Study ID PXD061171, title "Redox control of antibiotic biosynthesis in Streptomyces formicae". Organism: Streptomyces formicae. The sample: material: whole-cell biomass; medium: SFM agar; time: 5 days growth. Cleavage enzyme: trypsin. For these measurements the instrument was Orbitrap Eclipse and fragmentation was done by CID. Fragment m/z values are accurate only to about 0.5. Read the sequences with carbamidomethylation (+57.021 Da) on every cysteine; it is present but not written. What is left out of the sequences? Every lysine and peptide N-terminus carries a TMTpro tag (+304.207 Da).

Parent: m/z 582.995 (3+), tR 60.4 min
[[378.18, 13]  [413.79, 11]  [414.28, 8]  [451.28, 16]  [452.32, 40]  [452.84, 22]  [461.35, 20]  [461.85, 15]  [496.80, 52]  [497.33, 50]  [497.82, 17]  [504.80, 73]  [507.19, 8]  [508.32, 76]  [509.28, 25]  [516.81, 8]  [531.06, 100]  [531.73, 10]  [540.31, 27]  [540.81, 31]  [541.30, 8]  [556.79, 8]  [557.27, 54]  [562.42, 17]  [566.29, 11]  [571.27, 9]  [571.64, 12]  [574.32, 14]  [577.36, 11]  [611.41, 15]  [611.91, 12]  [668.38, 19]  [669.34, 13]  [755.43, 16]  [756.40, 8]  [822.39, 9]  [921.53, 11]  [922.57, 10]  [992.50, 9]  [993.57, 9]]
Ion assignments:
378.18 → y4²⁺
413.79 → y5²⁺
451.28 → y1
452.32 → b6-H2O²⁺
461.35 → b6²⁺
496.80 → b7²⁺
507.19 → b2-H2O
508.32 → y2
509.28 → y2+i
540.31 → b8²⁺
577.36 → precursor-H2O³⁺
611.91 → y9²⁺
668.38 → y3
755.43 → y4
756.40 → y4+i
822.39 → b5
921.53 → b6
992.50 → b7
Top hit: GYPVTVASCGK
Confidence: 0.99
Mods: only the fixed ones; Formula: C65[13C]14H129N15[15N]4O22S; Calculated monoisotopic mass: 1745.9631 Da; Bonds covered: 7 of 10; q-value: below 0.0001; Protein match: ABC transporter (Iron.B12.siderophore.hemin), periplasmic substrate-binding component (KY5_2195c, A0A291Q6U4); Measured neutral mass: 1745.963 Da; Order taken from the database: G1-Y2, P3-T5